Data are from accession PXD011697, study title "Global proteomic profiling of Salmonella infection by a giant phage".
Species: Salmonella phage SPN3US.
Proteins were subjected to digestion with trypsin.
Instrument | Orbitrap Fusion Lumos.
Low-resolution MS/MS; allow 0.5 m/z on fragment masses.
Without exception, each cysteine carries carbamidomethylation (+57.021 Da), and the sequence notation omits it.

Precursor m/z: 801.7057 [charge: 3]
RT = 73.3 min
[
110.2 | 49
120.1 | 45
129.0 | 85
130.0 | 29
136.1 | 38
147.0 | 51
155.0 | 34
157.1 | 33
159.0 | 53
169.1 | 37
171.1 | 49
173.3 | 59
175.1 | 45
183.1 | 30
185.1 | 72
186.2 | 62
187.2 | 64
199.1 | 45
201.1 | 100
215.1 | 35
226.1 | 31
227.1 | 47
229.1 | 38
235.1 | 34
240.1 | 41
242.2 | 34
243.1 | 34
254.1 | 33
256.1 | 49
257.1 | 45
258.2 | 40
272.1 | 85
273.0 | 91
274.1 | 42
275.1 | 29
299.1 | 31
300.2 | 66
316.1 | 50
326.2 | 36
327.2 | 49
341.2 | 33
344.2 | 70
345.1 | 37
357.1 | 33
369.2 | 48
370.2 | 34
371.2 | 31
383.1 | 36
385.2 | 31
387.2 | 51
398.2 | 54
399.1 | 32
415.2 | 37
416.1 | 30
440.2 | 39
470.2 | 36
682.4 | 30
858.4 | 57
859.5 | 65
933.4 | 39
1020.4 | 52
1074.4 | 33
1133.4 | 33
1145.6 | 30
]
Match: ASNAAIDGTIENILEDHM[+15.9949]ESEK [low, 60%]; else ASNAAIDGTIENLLEDHM[+15.9949]ESEK [very low, 30%]
The I/L forms fit the peaks equally well.
Precursor neutral mass: 2402.095 Da
Ions assigned, assuming the first:
[
110.2 | 49 <imm H>
120.1 | 45 <n/a>
129.0 | 85 <y1-H2O>
130.0 | 29 <n/a>
136.1 | 38 <n/a>
147.0 | 51 <y1>
155.0 | 34 <n/a>
157.1 | 33 <n/a>
159.0 | 53 <b2>
169.1 | 37 <n/a>
171.1 | 49 <n/a>
173.3 | 59 <n/a>
175.1 | 45 <n/a>
183.1 | 30 <n/a>
185.1 | 72 <n/a>
186.2 | 62 <n/a>
187.2 | 64 <n/a>
199.1 | 45 <n/a>
201.1 | 100 <n/a>
215.1 | 35 <n/a>
226.1 | 31 <n/a>
227.1 | 47 <n/a>
229.1 | 38 <n/a>
235.1 | 34 <n/a>
240.1 | 41 <n/a>
242.2 | 34 <n/a>
243.1 | 34 <n/a>
254.1 | 33 <n/a>
256.1 | 49 <n/a>
257.1 | 45 <n/a>
258.2 | 40 <n/a>
272.1 | 85 <n/a>
273.0 | 91 <b3>
274.1 | 42 <n/a>
275.1 | 29 <n/a>
299.1 | 31 <n/a>
300.2 | 66 <n/a>
316.1 | 50 <n/a>
326.2 | 36 <n/a>
327.2 | 49 <n/a>
341.2 | 33 <n/a>
344.2 | 70 <b4>
345.1 | 37 <n/a>
357.1 | 33 <n/a>
369.2 | 48 <n/a>
370.2 | 34 <n/a>
371.2 | 31 <n/a>
383.1 | 36 <n/a>
385.2 | 31 <n/a>
387.2 | 51 <n/a>
398.2 | 54 <n/a>
399.1 | 32 <n/a>
415.2 | 37 <b5>
416.1 | 30 <n/a>
440.2 | 39 <n/a>
470.2 | 36 <n/a>
682.4 | 30 <n/a>
858.4 | 57 <n/a>
859.5 | 65 <n/a>
933.4 | 39 <n/a>
1020.4 | 52 <y8>
1074.4 | 33 <n/a>
1133.4 | 33 <y9>
1145.6 | 30 <n/a>
]